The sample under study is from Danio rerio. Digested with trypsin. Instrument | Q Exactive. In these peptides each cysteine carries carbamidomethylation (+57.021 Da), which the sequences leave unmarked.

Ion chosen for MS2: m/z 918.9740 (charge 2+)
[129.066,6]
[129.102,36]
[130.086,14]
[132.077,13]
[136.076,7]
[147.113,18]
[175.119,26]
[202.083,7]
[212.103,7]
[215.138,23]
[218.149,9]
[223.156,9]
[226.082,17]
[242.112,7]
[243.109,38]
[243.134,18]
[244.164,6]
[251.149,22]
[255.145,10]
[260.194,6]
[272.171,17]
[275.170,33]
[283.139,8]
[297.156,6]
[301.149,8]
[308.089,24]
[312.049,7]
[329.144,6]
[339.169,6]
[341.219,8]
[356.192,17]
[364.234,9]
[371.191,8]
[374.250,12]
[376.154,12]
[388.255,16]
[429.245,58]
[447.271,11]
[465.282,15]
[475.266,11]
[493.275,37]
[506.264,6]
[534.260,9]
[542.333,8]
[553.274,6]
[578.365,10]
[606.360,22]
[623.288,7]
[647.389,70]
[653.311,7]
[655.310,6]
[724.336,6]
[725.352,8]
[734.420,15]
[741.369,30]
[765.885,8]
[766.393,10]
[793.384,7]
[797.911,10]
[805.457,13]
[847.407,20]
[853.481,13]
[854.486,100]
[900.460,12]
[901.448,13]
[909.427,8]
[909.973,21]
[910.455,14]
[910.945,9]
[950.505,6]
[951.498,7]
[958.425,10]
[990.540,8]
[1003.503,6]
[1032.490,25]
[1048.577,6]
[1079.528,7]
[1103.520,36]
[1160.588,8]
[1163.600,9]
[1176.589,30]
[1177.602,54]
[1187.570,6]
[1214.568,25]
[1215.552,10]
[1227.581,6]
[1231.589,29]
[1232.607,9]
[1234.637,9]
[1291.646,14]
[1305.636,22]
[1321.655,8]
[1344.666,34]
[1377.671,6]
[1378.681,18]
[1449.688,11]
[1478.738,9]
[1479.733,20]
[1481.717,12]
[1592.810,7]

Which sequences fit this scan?
#1 EILHLQAGQCGNQIGAK: almost certain, 99%

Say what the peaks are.
493.275 → b4
129.102 → y1-H2O
1103.520 → y11
1344.666 → y13
275.170 → y3
741.369 → y14++
1231.589 → y12
1214.568 → y12-NH3
1032.490 → y10
215.138 → a2
606.360 → b5
909.973 → p-H2O++
847.407 → y8
243.134 → b2
147.113 → y1
356.192 → int. NQI
388.255 → y4
734.420 → b6
465.282 → a4
130.086 → y1-NH3
910.455 → p-NH3++
805.457 → b7
1481.717 → y14
475.266 → b4-H2O
1449.688 → b13
797.911 → y15++
578.365 → a5
958.425 → y9-NH3
364.234 → int. ILH
218.149 → y2
990.540 → b9
725.352 → b13++

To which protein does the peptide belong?
Tubulin beta chain (wu:fj33a08, Q6PE34), residues 3 to 19.

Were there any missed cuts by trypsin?
Count: 0.

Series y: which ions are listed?
y1, y2, y3, y4, y8, y10, y11, y12, y13, y14 and y15.

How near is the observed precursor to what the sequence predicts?
The calculated value is m/z 918.9729, and the resulting error is +1.2 ppm.